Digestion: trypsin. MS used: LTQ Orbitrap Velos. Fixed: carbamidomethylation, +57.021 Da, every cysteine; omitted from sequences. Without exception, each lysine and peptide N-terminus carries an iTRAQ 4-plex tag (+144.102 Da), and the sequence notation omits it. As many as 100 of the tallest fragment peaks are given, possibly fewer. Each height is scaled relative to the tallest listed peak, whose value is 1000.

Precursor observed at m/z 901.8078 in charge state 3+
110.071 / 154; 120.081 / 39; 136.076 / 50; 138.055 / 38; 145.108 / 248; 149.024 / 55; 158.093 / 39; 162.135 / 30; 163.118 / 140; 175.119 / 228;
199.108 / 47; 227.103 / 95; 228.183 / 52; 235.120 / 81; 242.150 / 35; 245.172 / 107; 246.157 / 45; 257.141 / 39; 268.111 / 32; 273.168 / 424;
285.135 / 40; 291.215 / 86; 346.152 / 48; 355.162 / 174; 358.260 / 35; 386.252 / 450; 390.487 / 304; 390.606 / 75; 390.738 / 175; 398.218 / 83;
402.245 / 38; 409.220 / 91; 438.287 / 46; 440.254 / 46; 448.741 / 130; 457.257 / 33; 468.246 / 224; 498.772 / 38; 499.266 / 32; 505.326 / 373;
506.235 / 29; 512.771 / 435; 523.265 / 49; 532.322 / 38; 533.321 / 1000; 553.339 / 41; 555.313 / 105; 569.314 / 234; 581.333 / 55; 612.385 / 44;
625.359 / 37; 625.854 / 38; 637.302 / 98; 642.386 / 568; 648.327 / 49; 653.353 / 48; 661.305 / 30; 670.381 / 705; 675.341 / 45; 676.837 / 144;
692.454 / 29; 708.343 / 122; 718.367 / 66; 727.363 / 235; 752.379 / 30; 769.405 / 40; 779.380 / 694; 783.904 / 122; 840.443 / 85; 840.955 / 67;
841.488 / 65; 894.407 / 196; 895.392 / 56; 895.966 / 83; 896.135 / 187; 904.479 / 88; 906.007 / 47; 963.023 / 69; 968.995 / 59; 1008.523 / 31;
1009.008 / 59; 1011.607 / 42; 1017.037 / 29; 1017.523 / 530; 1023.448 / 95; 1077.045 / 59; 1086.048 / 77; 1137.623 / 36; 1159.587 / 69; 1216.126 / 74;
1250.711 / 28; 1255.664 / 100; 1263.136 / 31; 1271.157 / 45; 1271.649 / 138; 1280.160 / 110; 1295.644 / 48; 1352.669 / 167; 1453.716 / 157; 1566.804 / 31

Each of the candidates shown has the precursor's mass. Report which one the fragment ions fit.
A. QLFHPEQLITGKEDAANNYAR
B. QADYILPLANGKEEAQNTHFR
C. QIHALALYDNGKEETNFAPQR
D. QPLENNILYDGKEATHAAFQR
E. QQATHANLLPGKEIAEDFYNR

A, peptide QLFHPEQLITGKEDAANNYAR. Matched b and y ions: 35 for A, 3 for B, 5 for C, 4 for D and 4 for E.

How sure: very strong
Peaks accounted for: H immonium = 110.07, F immonium = 120.08, Y immonium = 136.08, cleaved tag = 145.11, y1-NH3 = 158.09, y1 = 175.12, PE-CO internal = 199.11, PE internal = 227.10, HP internal = 235.12, QL internal = 242.15, a1 = 245.17, y2 = 246.16, FH-CO internal = 257.14, b1 = 273.17, FH internal = 285.14, PEQ internal = 355.16, a2 = 358.26, b2 = 386.25, LFH internal = 398.22, KE internal = 402.25, y3 = 409.22, b6 2+ = 448.74, PEQL internal = 468.25, a3 = 505.33, y4-NH3 = 506.24, b7 2+ = 512.77, y4 = 523.27, b3 = 533.32, b8 2+ = 569.31, PEQLI internal = 581.33, b9 2+ = 625.85, y5 = 637.30, a4 = 642.39, y10 2+ = 648.33, b4-NH3 = 653.35, b4 = 670.38, y11 2+ = 676.84, y6 = 708.34, y12 2+ = 727.36, y7 = 779.38, y13 2+ = 783.90, y14 2+ = 840.44, y8 = 894.41, y15-NH3 2+ = 895.97, prec-NH3 3+ = 896.14, y15 2+ = 904.48, b14 2+ = 963.02, y16 2+ = 969.00, y17-H2O 2+ = 1008.52, y17-NH3 2+ = 1009.01, y17 2+ = 1017.52, y9 = 1023.45, y18-H2O 2+ = 1077.05, y18 2+ = 1086.05, b8 = 1137.62, y19 2+ = 1159.59, y20 2+ = 1216.13, b9 = 1250.71, y10 = 1295.64, y11 = 1352.67, y12 = 1453.72, y13 = 1566.80